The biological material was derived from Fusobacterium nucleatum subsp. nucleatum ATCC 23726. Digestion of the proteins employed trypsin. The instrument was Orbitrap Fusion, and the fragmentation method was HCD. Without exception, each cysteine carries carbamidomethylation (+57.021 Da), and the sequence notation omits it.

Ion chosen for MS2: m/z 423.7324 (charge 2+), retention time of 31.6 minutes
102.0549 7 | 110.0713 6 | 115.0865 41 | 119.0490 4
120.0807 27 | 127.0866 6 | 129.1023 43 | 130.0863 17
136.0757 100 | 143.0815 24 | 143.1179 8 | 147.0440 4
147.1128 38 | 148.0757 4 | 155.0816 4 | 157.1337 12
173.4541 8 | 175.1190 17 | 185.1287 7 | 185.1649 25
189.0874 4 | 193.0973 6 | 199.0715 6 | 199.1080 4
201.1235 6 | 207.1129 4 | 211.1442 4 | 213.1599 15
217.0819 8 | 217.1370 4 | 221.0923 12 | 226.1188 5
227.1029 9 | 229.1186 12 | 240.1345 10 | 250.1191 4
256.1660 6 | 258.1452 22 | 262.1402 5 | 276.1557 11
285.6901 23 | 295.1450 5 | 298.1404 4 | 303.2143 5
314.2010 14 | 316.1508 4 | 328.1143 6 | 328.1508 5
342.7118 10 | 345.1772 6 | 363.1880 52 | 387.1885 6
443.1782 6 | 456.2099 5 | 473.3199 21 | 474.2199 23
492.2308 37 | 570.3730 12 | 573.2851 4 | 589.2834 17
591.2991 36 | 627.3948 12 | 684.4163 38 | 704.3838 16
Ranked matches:
  AALVESEK | very high
Modified residues: none | Molecular formula: C36H63N9O14 | Calculated monoisotopic mass: 845.4494 Da | Precursor mass error: +0.9 ppm | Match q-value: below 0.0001 | Protein: Tetratricopeptide repeat protein (HMPREF0397_1026, D5RCU1) | Location: 38-45 | Organism: Fusobacterium nucleatum
Annotated peaks:
y1+ 147.1128
y2+ 276.1557
y3+ 363.1880
y4+ 492.2308
y5+ 591.2991
y6+ 704.3838
b2+ 143.0815
b3+ 256.1660
y1-H2O+ 129.1023
y1-NH3+ 130.0863
y2-H2O+ 258.1452
y3-H2O+ 345.1772
y4-H2O+ 474.2199
y5-H2O+ 573.2851
a2+ 115.0865
internal-VES-H2O 298.1404
internal-VES 316.1508
imm(E) 102.0549